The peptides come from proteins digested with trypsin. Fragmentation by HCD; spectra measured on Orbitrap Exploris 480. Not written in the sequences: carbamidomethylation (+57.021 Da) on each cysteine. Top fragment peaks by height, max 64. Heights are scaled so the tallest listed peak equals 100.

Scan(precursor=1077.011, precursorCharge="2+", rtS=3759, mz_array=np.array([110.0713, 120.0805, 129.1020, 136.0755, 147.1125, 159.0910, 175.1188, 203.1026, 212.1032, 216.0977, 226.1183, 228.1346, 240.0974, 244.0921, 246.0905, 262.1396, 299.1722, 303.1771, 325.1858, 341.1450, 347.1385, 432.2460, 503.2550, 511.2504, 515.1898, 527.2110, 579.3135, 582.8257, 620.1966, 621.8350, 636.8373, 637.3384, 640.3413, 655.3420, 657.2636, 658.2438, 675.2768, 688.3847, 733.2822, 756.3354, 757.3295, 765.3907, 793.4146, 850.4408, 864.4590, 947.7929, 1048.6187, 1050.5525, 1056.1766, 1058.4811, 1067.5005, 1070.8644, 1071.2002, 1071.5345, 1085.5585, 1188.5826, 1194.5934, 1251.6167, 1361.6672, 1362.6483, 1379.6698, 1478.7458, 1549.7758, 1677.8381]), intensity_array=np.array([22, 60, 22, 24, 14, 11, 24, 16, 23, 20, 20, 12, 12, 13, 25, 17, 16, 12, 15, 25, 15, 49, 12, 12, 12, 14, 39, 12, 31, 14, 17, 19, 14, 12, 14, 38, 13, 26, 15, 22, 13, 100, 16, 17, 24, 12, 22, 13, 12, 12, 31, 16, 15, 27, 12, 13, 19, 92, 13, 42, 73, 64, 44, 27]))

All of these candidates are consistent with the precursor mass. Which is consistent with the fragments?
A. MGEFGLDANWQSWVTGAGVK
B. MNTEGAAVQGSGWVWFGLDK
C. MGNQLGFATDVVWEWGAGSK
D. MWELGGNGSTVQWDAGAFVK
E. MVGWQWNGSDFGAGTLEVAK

Choose B, MNTEGAAVQGSGWVWFGLDK.

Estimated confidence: 99%
Annotation: 120.0805 [imm(F)]; 129.1020 [y1-H2O]; 147.1125 [y1]; 159.0910 [imm(W)]; 216.0977 [NT internal]; 228.1346 [VQ internal]; 246.0905 [b2]; 262.1396 [y2]; 299.1722 [AVQ internal]; 347.1385 [b3]; 432.2460 [y4]; 515.1898 [b5-H2O]; 579.3135 [y5]; 657.2636 [b7-H2O]; 658.2438 [b7-NH3]; 675.2768 [b7]; 756.3354 [b8-H2O]; 765.3907 [y6]; 864.4590 [y7]; 1194.5934 [y10]; 1251.6167 [y11]; 1361.6672 [y12-H2O]; 1362.6483 [y12-NH3]; 1379.6698 [y12]; 1478.7458 [y13]; 1549.7758 [y14]; 1677.8381 [y16]